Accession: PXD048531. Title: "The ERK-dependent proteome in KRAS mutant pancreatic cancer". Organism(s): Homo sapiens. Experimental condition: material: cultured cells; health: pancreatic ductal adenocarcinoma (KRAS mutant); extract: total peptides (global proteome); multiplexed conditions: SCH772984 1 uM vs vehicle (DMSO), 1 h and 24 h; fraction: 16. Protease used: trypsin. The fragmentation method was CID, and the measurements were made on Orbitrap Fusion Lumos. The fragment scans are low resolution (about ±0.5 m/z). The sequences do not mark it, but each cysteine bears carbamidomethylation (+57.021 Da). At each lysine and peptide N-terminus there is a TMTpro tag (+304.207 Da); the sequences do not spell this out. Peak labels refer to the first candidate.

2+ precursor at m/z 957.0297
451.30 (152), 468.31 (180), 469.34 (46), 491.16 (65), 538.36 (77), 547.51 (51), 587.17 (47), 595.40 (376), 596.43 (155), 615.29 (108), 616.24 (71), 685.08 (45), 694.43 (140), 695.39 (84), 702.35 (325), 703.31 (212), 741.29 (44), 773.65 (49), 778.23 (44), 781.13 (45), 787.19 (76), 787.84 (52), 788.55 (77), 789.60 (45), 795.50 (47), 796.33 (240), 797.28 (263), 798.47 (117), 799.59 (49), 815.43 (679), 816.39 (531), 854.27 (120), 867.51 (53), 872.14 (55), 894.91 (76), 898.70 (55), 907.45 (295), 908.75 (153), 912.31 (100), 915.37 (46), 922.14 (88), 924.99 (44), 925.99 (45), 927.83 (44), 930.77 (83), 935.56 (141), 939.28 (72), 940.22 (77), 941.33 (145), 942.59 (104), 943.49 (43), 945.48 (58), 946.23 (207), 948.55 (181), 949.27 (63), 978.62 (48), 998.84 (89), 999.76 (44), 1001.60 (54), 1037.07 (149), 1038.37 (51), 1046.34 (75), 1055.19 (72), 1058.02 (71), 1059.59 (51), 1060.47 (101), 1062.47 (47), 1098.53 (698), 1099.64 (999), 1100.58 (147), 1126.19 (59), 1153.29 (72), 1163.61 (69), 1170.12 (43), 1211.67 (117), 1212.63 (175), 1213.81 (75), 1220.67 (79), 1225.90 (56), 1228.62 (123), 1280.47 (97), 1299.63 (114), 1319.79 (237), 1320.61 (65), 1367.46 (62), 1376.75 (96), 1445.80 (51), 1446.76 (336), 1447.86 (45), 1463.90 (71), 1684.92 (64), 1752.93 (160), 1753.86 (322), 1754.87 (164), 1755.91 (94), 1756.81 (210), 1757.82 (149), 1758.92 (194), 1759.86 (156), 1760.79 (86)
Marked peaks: y1+ +K (451.30) | y2+ +S (538.36) | y3+ +G (595.40) | y4+ +V (694.43) | y6+ +FC (1001.60) | y7+ +P (1098.53) | y8+ +L (1211.67) | y10+ +FS (1445.80) | b1+ +Y (468.31) | b2+ +F (615.29) | b3+ +S (702.35) | b4+ +L (815.43) | b6+ +PF (1059.59) | b4-H2O+ (797.28) | b1+ M+1 (469.34) | y3+ M+1 (596.43) | b4-H2O+ M+1 (798.47)
Top candidate: YFSLPFCVGSK
Reliability: 99%
Calculated monoisotopic mass: 1912.0414 Da
Precursor error: +1.8 ppm
Bonds covered: 10 of 10
From protein: Transmembrane 9 superfamily member 3 (TM9SF3, Q9HD45)
Position in protein: 60-70
Order not fixed by the main ion series: none